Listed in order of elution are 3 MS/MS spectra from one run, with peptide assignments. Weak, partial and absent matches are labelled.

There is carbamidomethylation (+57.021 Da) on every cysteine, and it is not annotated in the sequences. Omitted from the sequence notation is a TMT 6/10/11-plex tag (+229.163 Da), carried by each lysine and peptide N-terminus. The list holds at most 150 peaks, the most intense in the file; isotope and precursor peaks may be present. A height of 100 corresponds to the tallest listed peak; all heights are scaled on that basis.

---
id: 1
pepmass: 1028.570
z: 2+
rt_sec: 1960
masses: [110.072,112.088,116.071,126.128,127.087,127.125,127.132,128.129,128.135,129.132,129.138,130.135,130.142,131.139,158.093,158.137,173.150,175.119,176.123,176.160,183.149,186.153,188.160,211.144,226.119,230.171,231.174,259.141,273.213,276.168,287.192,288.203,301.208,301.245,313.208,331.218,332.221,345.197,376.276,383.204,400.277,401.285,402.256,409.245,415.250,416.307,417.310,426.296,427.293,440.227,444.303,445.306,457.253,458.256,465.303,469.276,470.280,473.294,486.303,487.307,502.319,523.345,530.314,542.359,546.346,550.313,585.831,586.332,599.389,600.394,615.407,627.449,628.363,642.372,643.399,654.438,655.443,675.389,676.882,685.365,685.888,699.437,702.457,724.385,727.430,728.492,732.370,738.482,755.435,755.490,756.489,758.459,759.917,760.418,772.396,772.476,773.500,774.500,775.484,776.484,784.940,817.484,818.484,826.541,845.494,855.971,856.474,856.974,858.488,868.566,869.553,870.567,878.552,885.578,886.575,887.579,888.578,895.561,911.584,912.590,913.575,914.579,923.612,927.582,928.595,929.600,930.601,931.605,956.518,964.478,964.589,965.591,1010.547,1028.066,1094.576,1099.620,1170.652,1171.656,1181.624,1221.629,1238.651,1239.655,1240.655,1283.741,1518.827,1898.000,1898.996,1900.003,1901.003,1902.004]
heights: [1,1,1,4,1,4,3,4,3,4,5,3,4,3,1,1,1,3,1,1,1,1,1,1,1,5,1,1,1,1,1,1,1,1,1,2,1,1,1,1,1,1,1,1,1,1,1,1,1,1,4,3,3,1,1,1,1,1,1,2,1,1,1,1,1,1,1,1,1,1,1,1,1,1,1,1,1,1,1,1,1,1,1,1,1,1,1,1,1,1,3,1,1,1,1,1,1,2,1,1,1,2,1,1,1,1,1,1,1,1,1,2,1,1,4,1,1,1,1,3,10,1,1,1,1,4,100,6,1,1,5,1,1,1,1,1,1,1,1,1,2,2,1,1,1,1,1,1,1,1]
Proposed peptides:
1. DKDGPQAISVEGPQR at M+1 | 60%
Peak identities: {"112.088": "imm(R-NH3)", "126.128": "tag reporter", "127.125": "tag reporter", "127.132": "tag reporter", "128.129": "tag reporter", "128.135": "tag reporter", "129.132": "tag reporter", "129.138": "tag reporter", "130.135": "tag reporter", "130.142": "tag reporter", "131.139": "tag reporter", "158.093": "y1-NH3", "175.119": "y1", "176.123": "y1 isotope", "230.171": "intact tag", "231.174": "intact tag isotope", "345.197": "b1", "383.204": "y3-NH3", "440.227": "y4-NH3", "457.253": "y4", "458.256": "y4 isotope", "585.831": "b7(2+)", "586.332": "b7(2+) isotope", "642.372": "b8(2+)", "676.882": "b9-H2O(2+)", "685.365": "y6", "685.888": "b9(2+)", "702.457": "b2", "772.396": "y7", "817.484": "b3", "818.484": "b3 isotope", "855.971": "y14(2+)", "856.474": "y14(2+) isotope", "856.974": "y14(2+) 2nd isotope", "956.518": "y9", "1028.066": "p(2+)", "1099.620": "b6", "1170.652": "b7", "1171.656": "b7 isotope", "1181.624": "y11", "1221.629": "y12-NH3", "1238.651": "y12", "1239.655": "y12 isotope", "1240.655": "y12 2nd isotope", "1283.741": "b8"}

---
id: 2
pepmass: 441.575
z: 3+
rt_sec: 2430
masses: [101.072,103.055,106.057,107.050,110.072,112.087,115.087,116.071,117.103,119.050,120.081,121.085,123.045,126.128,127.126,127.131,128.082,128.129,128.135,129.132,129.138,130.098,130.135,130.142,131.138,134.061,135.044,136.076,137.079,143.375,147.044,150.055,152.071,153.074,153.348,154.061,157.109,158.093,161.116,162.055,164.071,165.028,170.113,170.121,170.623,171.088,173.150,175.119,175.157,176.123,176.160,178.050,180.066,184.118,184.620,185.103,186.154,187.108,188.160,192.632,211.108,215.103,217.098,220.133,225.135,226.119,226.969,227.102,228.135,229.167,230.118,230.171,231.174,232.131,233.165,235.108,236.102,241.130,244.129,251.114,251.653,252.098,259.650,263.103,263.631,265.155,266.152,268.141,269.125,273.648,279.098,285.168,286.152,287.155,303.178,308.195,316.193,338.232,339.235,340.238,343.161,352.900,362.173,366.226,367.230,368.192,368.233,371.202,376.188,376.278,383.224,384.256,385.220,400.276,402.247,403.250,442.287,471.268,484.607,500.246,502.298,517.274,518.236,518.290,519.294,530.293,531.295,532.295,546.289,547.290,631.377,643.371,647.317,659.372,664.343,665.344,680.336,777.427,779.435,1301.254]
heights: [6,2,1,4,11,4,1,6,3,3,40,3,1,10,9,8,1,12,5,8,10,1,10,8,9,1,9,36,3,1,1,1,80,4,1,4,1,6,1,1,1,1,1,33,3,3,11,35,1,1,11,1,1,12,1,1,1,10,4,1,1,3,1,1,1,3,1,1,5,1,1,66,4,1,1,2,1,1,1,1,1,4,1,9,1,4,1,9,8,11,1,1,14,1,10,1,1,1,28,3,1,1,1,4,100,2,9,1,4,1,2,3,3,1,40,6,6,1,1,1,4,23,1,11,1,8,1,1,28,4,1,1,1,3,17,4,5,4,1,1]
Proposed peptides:
1. H(+15.99)YLFDVQR | 35%
Peak identities: {"101.072": "imm(Q)", "110.072": "imm(H)", "112.087": "imm(R-NH3)", "120.081": "imm(F)", "121.085": "imm(F) isotope", "126.128": "tag reporter", "127.126": "tag reporter", "127.131": "tag reporter", "128.129": "tag reporter", "128.135": "tag reporter", "129.132": "tag reporter", "129.138": "tag reporter", "130.135": "tag reporter", "130.142": "tag reporter", "131.138": "tag reporter", "136.076": "imm(Y)", "137.079": "imm(Y) isotope", "157.109": "y1-H2O", "158.093": "y1-NH3", "175.119": "y1", "176.123": "y1 isotope", "230.171": "intact tag", "231.174": "intact tag isotope", "273.648": "b2(2+)", "285.168": "y2-H2O", "286.152": "y2-NH3", "287.155": "y2-NH3 isotope", "303.178": "y2", "343.161": "internal-DVQ", "362.173": "internal-FDV", "376.188": "internal-LFD", "383.224": "b1", "385.220": "y3-NH3", "402.247": "y3", "403.250": "y3 isotope", "500.246": "y4-NH3", "517.274": "y4", "518.290": "a2", "519.294": "a2 isotope", "546.289": "b2", "547.290": "b2 isotope", "631.377": "a3", "647.317": "y5-NH3", "659.372": "b3", "664.343": "y5", "665.344": "y5 isotope", "777.427": "y6"}

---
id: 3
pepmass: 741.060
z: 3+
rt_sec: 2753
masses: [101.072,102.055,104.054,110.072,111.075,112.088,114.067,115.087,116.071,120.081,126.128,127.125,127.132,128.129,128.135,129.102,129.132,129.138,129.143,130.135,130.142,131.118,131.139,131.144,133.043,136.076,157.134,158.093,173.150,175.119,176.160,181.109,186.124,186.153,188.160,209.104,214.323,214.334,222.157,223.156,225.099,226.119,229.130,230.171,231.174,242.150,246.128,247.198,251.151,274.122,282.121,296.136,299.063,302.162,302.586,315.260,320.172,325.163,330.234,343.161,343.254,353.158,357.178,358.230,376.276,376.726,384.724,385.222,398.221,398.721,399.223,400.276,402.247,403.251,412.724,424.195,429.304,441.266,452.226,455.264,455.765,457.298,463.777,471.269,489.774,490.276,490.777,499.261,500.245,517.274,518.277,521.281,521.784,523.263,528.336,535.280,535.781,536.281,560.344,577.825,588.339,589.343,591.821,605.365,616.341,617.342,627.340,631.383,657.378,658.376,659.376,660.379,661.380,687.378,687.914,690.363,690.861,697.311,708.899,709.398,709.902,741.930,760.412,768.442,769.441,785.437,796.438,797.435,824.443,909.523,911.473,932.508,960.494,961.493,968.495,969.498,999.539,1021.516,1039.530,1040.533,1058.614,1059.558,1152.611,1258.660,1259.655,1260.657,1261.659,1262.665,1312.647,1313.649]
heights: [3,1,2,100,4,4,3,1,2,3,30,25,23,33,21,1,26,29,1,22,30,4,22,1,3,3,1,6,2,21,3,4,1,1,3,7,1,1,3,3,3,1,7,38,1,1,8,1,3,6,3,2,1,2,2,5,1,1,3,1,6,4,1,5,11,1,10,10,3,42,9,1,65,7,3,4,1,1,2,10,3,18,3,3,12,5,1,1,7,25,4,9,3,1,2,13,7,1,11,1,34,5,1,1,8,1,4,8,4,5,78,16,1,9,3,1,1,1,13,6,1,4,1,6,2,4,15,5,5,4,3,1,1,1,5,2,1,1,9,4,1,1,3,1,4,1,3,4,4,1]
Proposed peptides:
1. INMAHLCIAGSHAVN(+0.98)GVAR | 99%
Molecular formula: C91[13C]4H158N29[15N]O27S2
Theoretical neutral mass: 2220.1459 Da
Peak identities: {"104.054": "imm(M)", "110.072": "imm(H)", "111.075": "imm(H) isotope", "112.088": "imm(R-NH3)", "126.128": "tag reporter", "127.125": "tag reporter", "127.132": "tag reporter", "128.129": "tag reporter", "128.135": "tag reporter", "129.132": "tag reporter", "129.138": "tag reporter", "129.143": "tag reporter", "130.135": "tag reporter", "130.142": "tag reporter", "131.139": "tag reporter", "131.144": "tag reporter", "133.043": "imm(C(cam))", "158.093": "y1-NH3", "175.119": "y1", "181.109": "internal-AH-CO", "209.104": "internal-AH", "223.156": "internal-HL-CO", "225.099": "internal-SH", "229.130": "y2-NH3", "230.171": "intact tag", "231.174": "intact tag isotope", "242.150": "internal-IAG", "246.128": "internal-LC-CO", "251.151": "internal-HL", "274.122": "internal-LC", "282.121": "internal-GSH", "296.136": "internal-SHA", "315.260": "a1", "343.161": "internal-AVN(+0.98)G", "343.254": "b1", "353.158": "internal-AGSH", "398.721": "b5(2+)", "399.223": "b5(2+) isotope", "402.247": "y4", "403.251": "y4 isotope", "412.724": "y8(2+)", "429.304": "a2", "455.264": "b6(2+)", "455.765": "b6(2+) isotope", "457.298": "b2", "500.245": "y5-NH3", "517.274": "y5", "518.277": "y5 isotope", "535.280": "b7(2+)", "535.781": "b7(2+) isotope", "536.281": "b7(2+) 2nd isotope", "560.344": "a3", "588.339": "b3", "589.343": "b3 isotope", "591.821": "b8(2+)", "616.341": "y6", "617.342": "y6 isotope", "627.340": "b9(2+)", "631.383": "a4", "659.376": "b4", "660.379": "b4 isotope", "661.380": "b4 2nd isotope", "687.378": "y7", "690.363": "b11-H2O(2+)", "690.861": "b11-H2O(2+) isotope", "768.442": "a5", "769.441": "a5 isotope", "796.438": "b5", "797.435": "b5 isotope", "824.443": "y8", "909.523": "b6", "911.473": "y9", "968.495": "y10", "969.498": "y10 isotope", "1021.516": "y11-H2O", "1039.530": "y11", "1040.533": "y11 isotope", "1152.611": "y12", "1312.647": "y13", "1313.649": "y13 isotope"}

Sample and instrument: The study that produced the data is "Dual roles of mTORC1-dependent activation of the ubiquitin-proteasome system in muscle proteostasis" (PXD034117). The sample material stems from Mus musculus. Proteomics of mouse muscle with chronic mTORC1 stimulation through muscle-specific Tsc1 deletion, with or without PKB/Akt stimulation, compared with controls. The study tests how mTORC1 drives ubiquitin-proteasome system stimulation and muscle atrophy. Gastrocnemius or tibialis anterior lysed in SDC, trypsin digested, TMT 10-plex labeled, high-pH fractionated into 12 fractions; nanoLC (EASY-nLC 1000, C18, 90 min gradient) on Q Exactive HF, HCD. The sample: material: skeletal muscle. The peptides come from proteins digested with trypsin. Data acquired on Q Exactive HF.